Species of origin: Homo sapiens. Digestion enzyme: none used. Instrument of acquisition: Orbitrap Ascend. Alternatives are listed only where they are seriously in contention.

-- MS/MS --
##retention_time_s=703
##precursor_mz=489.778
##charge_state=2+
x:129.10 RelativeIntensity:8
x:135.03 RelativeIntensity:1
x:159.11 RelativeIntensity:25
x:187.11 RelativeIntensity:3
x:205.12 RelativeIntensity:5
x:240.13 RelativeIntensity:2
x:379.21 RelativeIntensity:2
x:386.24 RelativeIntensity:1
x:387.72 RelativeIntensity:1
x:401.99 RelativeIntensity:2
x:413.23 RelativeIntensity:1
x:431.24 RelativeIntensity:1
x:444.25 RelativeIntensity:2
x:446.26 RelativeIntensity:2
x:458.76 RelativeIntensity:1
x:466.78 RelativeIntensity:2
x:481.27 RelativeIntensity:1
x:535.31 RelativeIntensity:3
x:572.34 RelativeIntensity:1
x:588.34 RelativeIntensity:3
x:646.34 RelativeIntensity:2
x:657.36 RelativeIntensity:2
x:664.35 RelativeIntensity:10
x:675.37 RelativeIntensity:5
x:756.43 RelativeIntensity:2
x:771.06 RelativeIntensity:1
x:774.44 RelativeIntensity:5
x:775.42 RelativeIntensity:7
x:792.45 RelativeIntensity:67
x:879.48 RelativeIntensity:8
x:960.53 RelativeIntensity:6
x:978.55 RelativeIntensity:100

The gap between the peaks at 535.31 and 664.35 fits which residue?
With a residue mass of 129.04, glutamate (E) matches the gap of 129.04.

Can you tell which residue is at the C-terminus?
V (valine).

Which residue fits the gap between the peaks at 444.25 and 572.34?
Observed 128.09, residue mass 128.09, matched to lysine (K).

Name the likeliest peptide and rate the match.
#1 SVKEKTTSV: confident, 99%

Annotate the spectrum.
y2+ +SV	205.12
y5+ +KTT	535.31
y6+ +E	664.35
y7+ +K	792.45
y8++ +V	446.26
b2+ +SV	187.11
b4+ +KE	444.25
b5+ +K	572.34
b7+ +TT	774.44
b7++	387.72
b8++ +S	431.24
y6-H2O+	646.34
y7-NH3+	775.42
b7-H2O+	756.43
b7-NH3++	379.21
a2+	159.11
prec+	978.55
internal-KEK	386.24

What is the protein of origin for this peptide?
Inactive tyrosine-protein kinase PEAK1 (PEAK1, Q9H792), residues 652 to 660.